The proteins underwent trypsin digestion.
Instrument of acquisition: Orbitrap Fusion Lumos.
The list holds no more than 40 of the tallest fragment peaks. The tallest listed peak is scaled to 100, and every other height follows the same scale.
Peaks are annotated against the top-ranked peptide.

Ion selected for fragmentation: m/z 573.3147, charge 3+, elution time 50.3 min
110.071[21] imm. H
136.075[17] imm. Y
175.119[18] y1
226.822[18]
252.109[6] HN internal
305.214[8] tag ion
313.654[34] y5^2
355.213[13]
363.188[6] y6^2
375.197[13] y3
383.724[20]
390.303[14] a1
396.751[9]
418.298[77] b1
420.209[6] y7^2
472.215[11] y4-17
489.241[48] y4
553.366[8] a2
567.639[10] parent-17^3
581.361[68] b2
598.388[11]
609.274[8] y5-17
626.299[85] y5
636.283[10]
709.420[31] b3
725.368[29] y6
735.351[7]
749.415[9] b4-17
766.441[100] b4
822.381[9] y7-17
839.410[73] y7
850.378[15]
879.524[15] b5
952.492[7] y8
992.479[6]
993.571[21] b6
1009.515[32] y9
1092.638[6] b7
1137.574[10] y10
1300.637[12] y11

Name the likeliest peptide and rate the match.
(+304.21)-LYQGINVHNAER [confident]

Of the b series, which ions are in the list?
b1, b2, b3, b4, b5, b6 and b7.

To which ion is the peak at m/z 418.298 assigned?
The m/z 418.298 peak is b1, meaning the first residue (L), charge 1+.